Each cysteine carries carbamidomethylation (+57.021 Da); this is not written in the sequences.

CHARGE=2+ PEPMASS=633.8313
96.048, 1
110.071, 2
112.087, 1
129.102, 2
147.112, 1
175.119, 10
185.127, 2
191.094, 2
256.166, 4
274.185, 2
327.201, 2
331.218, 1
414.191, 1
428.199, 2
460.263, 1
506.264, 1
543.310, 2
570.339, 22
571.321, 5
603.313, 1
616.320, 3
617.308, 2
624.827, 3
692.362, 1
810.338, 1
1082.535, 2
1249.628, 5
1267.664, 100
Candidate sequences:
  LAAALHDDERR (prob. 0.99)
Modified residues: none | Precursor mass error: +0.3 ppm | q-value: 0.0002 | Source protein: Succinyl-diaminopimelate desuccinylase (dapE2, A0ABY3YYW8) | Position in protein: 239-249 | Protein's organism: Streptomyces rimosus | Order taken from the database: L1-A2, H6-D7
Interpreted peaks:
mz,ion
175.12,y(1)
331.22,y(2)
460.26,y(3)
414.19,y(6)++
1082.54,y(9)
185.13,b(2)
256.17,b(3)
327.20,b(4)
692.36,b(7)
810.34,y(6)-NH3
624.83,p-H2O++
110.07,immonium H
112.09,immonium R-NH3

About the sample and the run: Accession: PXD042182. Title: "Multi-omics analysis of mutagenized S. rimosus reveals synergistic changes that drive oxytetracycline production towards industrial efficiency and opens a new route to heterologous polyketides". Organism: Streptomyces rimosus subsp. rimosus. Sample conditions: material: cells. Enzyme used for proteolysis: trypsin. Spectra were acquired on Q Exactive HF. These are deconvoluted peaks, so an ion of higher charge, the precursor included, can appear at its 1+ m/z.